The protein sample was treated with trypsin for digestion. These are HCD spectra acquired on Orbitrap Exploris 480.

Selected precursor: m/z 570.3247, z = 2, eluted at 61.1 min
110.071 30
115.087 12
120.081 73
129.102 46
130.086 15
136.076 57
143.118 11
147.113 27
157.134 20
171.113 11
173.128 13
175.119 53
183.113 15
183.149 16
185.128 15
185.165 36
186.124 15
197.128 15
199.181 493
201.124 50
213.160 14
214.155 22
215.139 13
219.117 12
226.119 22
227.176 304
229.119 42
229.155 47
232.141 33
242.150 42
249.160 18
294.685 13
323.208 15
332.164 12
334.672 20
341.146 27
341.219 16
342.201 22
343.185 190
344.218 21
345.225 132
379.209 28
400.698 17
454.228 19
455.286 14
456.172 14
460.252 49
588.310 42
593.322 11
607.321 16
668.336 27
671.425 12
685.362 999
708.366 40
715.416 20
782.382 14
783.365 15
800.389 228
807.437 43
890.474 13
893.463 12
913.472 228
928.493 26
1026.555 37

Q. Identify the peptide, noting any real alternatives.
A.
  LLIDPQDIGR - 0.99

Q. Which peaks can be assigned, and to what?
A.
143.118,internal IG-CO
171.113,internal IG
175.119,y1
199.181,a2
201.124,internal ID-CO
226.119,internal PQ
227.176,b2
229.119,internal ID
232.141,y2
334.672,y6-NH3++
341.146,internal DPQ
342.201,internal LID
343.185,y6++
345.225,y3
400.698,y7++
454.228,internal IDPQ
455.286,b4
456.172,internal DPQD
460.252,y4
588.310,y5
668.336,y6-NH3
685.362,y6
782.382,y7-H2O
783.365,y7-NH3
800.389,y7
913.472,y8
1026.555,y9